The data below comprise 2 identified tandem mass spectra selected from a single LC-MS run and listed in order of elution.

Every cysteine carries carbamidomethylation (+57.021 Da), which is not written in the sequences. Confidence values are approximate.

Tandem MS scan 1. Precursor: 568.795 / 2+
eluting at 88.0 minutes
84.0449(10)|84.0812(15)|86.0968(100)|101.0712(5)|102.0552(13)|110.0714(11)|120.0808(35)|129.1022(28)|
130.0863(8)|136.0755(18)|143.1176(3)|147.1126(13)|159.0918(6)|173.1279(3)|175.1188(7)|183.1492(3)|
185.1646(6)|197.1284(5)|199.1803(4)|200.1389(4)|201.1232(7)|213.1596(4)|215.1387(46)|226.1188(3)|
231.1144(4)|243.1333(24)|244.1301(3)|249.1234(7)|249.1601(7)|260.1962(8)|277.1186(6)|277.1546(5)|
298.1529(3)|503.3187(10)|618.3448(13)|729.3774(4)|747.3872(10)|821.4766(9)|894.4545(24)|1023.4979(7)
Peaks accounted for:
ion	m/z
y1	147.1126
y2	260.1962
y5	503.3187
y6	618.3448
y7	747.3872
y8	894.4545
y9	1023.4979
b2	243.1333
y1-H2O	129.1022
y1-NH3	130.0863
y7-H2O	729.3774
a2	215.1387
int VL-CO	185.1646
int VL	213.1596
int GSV-H2O	226.1188
int GSV	244.1301
int EF-CO	249.1234
int EF	277.1186
imm. E-H2O	84.0449
imm. K-NH3	84.0812
imm. L/I	86.0968
imm. E	102.0552
imm. F	120.0808
Suggested sequence: LEFEDGSVLK
Estimated probability: 99%
PTMs: none | Formula: C51H81N11O18 | Share of listed intensity explained: 79% | Precursor neutral mass: 1135.575 Da | Residues the ladder does not order: G6-V8

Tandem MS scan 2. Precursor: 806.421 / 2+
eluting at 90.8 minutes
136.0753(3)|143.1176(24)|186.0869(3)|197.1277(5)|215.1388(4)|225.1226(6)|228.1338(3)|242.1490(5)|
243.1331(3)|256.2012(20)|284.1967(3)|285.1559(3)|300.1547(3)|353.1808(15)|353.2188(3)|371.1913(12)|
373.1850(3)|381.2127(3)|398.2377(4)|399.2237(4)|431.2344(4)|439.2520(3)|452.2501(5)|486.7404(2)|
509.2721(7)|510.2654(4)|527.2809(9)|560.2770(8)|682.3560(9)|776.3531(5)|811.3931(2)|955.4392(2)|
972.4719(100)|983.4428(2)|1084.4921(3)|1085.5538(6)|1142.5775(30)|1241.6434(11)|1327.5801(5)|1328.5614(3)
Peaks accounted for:
ion	m/z
y4	431.2344
y5	560.2770
y7	776.3531
y9	972.4719
y9^2	486.7404
y10	1085.5538
y11	1142.5775
y12	1241.6434
b2	243.1331
b3	371.1913
b5	527.2809
y9-NH3	955.4392
b2-H2O	225.1226
b3-H2O	353.1808
b4-H2O	452.2501
b5-H2O	509.2721
a2	215.1388
int GQ	186.0869
int PV	197.1277
int QV	228.1338
int LQ	242.1490
int QVG	285.1559
int LQVG	398.2377
Suggested sequence: ELQVGIPVTDEAGQR
Estimated probability: 99%
PTMs: none | Formula: C68H114N20O25 | Share of listed intensity explained: 72% | Precursor neutral mass: 1610.827 Da | Residues the ladder does not order: E1-L2, P7-V8, T9-D10, A12-R15

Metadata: The origin of the sample is Mus musculus. The peptides result from digestion with trypsin. The instrument was Q Exactive Plus, and the fragmentation method was HCD.